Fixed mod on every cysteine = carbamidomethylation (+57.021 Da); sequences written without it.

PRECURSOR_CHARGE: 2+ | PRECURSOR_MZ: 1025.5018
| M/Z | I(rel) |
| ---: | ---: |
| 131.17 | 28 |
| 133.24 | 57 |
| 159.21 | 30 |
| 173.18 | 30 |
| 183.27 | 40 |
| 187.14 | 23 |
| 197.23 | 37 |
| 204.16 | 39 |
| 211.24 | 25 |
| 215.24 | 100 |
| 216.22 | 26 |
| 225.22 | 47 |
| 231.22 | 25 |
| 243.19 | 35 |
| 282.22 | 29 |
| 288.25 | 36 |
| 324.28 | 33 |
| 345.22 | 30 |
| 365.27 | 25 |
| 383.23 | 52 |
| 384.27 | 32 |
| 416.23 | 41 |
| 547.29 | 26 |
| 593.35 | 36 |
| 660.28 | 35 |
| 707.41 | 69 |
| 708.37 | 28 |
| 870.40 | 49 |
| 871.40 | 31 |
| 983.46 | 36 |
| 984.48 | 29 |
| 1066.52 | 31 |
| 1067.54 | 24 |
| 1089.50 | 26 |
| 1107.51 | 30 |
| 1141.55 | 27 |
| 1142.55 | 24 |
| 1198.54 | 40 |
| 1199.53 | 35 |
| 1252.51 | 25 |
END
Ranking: {"YGDDGNADITTRQNLQLR": 0.60}
Fragment matches:
m/z 416.23: y3
m/z 288.25: y2

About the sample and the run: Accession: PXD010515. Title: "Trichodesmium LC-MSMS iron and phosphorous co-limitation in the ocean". The sample was sourced from Trichodesmium erythraeum IMS101. Experimental condition: strain: IMS101. The digestion used trypsin. For these measurements the instrument was Orbitrap Fusion. Fragments were measured at unit resolution, so match them within 0.5 m/z.